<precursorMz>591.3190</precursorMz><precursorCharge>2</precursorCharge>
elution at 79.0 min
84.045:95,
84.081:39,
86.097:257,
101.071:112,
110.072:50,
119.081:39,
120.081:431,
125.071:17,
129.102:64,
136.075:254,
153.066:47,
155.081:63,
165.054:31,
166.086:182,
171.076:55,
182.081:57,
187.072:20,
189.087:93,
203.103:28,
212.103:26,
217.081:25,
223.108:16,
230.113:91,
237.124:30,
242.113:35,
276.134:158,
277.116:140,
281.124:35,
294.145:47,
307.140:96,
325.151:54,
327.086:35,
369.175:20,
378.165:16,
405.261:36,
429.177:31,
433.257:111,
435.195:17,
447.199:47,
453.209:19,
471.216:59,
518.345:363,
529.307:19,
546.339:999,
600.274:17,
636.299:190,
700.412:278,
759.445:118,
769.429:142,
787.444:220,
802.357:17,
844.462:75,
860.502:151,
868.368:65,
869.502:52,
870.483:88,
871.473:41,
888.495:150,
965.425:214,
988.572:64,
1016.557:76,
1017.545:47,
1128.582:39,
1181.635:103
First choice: RYLLPGSTQF - 0.99
Modified residues: none
Chemical formula: C55H84N14O15
Calculated mass: 1180.6241 Da
Share of listed intensity explained: 77%
Bonds covered: 6 of 9
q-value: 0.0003
Organism: Homo sapiens
Peak identities:
Q-NH3 immonium 84.045
L/I immonium 86.097
Q immonium 101.071
F immonium 120.081
Y immonium 136.075
PG internal 155.081
y1 166.086
ST-H2O internal 171.076
ST internal 189.087
TQ-H2O internal 212.103
TQ internal 230.113
PGS internal 242.113
y2-H2O 276.134
y2-NH3 277.116
y2 294.145
y3-NH3 378.165
a3 405.261
b3 433.257
a4 518.345
b4-NH3 529.307
b4 546.339
y6 636.299
b6 700.412
b7-H2O 769.429
b7 787.444
y8-H2O 844.462
a8 860.502
b8-H2O 870.483
b8-NH3 871.473
b8 888.495
b9 1016.557
p 1181.635

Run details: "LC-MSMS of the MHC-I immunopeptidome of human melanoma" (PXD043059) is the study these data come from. This sample is of Homo sapiens origin. No enzymatic digestion preceded the measurement of these peptides. Measurements were performed with orbitrap as the instrument.